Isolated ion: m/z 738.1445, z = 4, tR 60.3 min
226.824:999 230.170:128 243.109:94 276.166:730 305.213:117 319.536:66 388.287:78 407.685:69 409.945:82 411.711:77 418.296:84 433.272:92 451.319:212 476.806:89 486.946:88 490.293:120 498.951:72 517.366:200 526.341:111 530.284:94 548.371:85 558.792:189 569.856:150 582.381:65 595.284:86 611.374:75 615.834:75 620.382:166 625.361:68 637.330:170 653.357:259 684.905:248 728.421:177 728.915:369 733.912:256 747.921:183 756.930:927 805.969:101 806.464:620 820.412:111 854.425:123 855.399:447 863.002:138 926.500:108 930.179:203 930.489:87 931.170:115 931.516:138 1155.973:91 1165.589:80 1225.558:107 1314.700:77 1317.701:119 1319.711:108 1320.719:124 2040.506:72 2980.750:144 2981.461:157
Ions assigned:
y2 276.166
y5 595.284
y7 855.399
y10 1225.558
b4++ 476.806
b5++ 526.341
b6++ 569.856
b7++ 620.382
b8++ 684.905
b9++ 728.421
b10++ 756.930
b11++ 806.464
b12++ 863.002
b7-H2O++ 611.374
b10-H2O++ 747.921
internal-NQ 243.109
whole tag 305.213
Likeliest peptide: [TMTpro]-GK[TMTpro]GTVSTESGVLNQQPYGFN[Deamidated]TR
Probability: 98%
Not ruled out: none
Modifications: a TMTpro tag on the N-terminus, a TMTpro tag on K2 and deamidation on N20; Chemical formula: C116[13C]14H207N31[15N]4O42; Calculated monoisotopic mass: 2948.5489 Da; Precursor error: -0.0 ppm; Backbone bonds with an ion: 12 of 21; Residues the ladder does not order: G1-T4, N13-Q15, P16-Y17, G18-N20, T21-R22

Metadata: Proteolysis was carried out with trypsin. Measured on Orbitrap Fusion Lumos.